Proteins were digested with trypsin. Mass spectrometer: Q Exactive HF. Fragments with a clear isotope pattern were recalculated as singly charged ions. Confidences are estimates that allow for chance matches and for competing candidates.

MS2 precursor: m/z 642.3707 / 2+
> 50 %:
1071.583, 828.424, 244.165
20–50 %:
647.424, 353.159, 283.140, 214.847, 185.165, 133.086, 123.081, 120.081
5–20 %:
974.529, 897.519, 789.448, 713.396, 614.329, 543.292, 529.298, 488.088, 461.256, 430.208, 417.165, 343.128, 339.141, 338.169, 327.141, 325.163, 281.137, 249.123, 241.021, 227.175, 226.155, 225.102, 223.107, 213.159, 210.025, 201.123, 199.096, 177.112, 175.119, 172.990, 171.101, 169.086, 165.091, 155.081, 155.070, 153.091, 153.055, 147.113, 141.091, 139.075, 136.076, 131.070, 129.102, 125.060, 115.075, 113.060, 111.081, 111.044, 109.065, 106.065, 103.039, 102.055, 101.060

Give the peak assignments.
147.11	y1
244.17	y2
529.30	y5
789.45	y7
974.53	y9
1071.58	y10
213.16	b2
129.10	y1-H2O
226.16	y2-H2O
185.17	a2
283.14	int(PGQ)
430.21	int(PGQF)
543.29	int(PGQFL)
614.33	int(PGQFLA)
120.08	imm. F

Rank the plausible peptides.
IVPGQFLAVDPK
ID confidence: very high, 99%